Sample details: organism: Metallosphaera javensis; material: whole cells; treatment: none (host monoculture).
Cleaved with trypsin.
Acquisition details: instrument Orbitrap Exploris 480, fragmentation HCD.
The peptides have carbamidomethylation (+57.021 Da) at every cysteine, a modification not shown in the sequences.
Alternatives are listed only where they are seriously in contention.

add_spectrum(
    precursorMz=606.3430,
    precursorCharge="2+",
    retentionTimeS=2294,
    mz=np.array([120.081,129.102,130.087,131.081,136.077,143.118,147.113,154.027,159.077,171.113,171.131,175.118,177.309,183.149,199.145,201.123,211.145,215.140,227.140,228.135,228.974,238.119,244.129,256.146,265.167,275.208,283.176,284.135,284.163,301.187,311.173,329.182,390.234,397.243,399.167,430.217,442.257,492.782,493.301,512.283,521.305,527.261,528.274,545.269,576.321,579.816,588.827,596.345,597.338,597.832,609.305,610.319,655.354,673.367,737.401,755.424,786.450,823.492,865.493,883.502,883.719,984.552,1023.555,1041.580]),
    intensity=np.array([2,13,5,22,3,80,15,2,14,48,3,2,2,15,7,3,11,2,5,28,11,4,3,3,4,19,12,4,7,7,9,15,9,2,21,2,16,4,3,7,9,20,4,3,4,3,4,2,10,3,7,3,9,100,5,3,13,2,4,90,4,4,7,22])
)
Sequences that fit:
* GLGTPLPWDKK, 99%
Chemical formula: C57H90N14O15
Calculated mass: 1210.6710 Da
Precursor error: +0.4 ppm
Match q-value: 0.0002
Neutral mass: 1210.671 Da
Stretches of unproven order: G1-L2
Peak identities:
129.10  y1-H2O
130.09  y1-NH3
131.08  internal GT-CO
143.12  a2
147.11  y1
159.08  internal GT
171.11  b2
183.15  internal PL-CO
211.15  internal PL
228.14  b3
244.13  internal DK
275.21  y2
301.19  a4
311.17  b4-H2O
329.18  b4
390.23  y3
399.17  internal PWD
442.26  y7 2+
492.78  y8 2+
512.28  y9-H2O 2+
521.31  b6-H2O
527.26  internal PWDK
576.32  y4
597.34  precursor-H2O 2+
597.83  precursor-NH3 2+
609.31  internal PLPWD
655.35  y5-H2O
673.37  y5
737.40  internal PLPWDK
786.45  y6
865.49  y7-H2O
883.50  y7
984.55  y8
1023.56  y9-H2O
1041.58  y9